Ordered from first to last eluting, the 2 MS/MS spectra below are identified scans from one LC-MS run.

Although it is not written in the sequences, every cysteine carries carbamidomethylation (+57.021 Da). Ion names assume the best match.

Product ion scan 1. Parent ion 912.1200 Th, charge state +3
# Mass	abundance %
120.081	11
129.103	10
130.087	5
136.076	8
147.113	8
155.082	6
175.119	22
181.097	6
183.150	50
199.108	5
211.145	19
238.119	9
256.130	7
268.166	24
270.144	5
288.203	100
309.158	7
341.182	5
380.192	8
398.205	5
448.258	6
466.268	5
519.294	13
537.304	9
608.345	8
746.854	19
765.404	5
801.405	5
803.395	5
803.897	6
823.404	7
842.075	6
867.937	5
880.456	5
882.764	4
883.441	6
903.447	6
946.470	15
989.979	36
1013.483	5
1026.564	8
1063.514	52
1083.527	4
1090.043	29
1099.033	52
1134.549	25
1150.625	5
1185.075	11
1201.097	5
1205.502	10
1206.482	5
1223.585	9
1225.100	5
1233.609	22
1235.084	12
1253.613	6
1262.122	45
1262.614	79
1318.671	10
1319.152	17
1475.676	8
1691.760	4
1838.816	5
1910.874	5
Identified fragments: y1 +R 175.119, y2 +L 288.203, y12²⁺ 746.854, y13²⁺ +I 803.395, y16²⁺ +ASQ 946.470, y17²⁺ +S 989.979, y18²⁺ +F 1063.514, y19²⁺ +A 1099.033, y20²⁺ +A 1134.549, y21²⁺ +T 1185.075, y22²⁺ +P 1233.609, y23²⁺ +G 1262.122, b2 +PL 211.145, b3 +G 268.166, b5 +PT 466.268, b6 +A 537.304, b7 +A 608.345, b23²⁺ 1223.585, y12-NH3 1475.676, y22-NH3²⁺ 1225.100, b5-H2O 448.258, b6-H2O 519.294, a2 183.150, GP internal 155.082, PT-H2O internal 181.097, PT internal 199.108, GPT-H2O internal 238.119, GPT internal 256.130, PTA internal 270.144, PTAA internal 341.182, imm F 120.081, imm Y 136.076, y13²⁺ M+1 803.897, y23²⁺ M+1 1262.614
Putative peptide: PLGPTAAFSASQIPSEREEAQYDLR as its M+1 isotope
How sure: very likely, 90%
Other possibilities: none found
Molecular formula: C119H185N33O41

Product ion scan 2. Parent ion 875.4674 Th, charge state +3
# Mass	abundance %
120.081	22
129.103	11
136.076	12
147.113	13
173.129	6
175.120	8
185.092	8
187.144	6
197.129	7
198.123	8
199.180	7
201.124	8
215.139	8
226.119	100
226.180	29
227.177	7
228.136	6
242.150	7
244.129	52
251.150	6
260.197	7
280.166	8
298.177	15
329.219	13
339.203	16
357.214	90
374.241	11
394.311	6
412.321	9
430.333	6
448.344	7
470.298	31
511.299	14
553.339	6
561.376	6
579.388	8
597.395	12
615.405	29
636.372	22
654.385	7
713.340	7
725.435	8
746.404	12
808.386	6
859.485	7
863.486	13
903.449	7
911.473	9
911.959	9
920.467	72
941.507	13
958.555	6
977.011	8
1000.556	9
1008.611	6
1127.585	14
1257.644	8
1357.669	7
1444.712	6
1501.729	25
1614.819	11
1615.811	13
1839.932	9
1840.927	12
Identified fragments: y1 +K 147.113, y2 +L 260.197, y3 +N 374.241, y4 +H 511.299, y6 +TL 725.435, y8 +SE 941.507, y9 +W 1127.585, y11 +TE 1357.669, y12 +S 1444.712, y13 +G 1501.729, y14 +I 1614.819, y16 +PQ 1839.932, y16²⁺ 920.467, y17²⁺ +I 977.011, b2 +[+43.0058]-SL 244.129, b3 +L 357.214, b4 +L 470.298, y1-H2O 129.103, y16-NH3²⁺ 911.959, b2-H2O 226.119, b3-H2O 339.203, b5-H2O 553.339, b6-H2O 654.385, a3 329.219, LT-CO internal 187.144, LT-H2O internal 197.129, LL-CO internal 199.180, LT internal 215.139, LL internal 227.177, NL internal 228.136, QI internal 242.150, LH internal 251.150, y14 M+1 1615.811, y16 M+1 1840.927
Putative peptide: [+43.0058]-SLLLTTIPQIGSTEWSETLHNLK
How sure: near certain, 99%
Other possibilities: none found
Molecular formula: C117H190N30O38

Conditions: The analysed material came from Homo sapiens. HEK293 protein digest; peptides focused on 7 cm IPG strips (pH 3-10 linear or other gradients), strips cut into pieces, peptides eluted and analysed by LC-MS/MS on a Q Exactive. Conditions of this sample: run type: fraction series; strain: HEK293; material: cells; dose: 250 µg peptide; fraction: 03. Proteolytic enzyme: trypsin. The fragments were produced by HCD.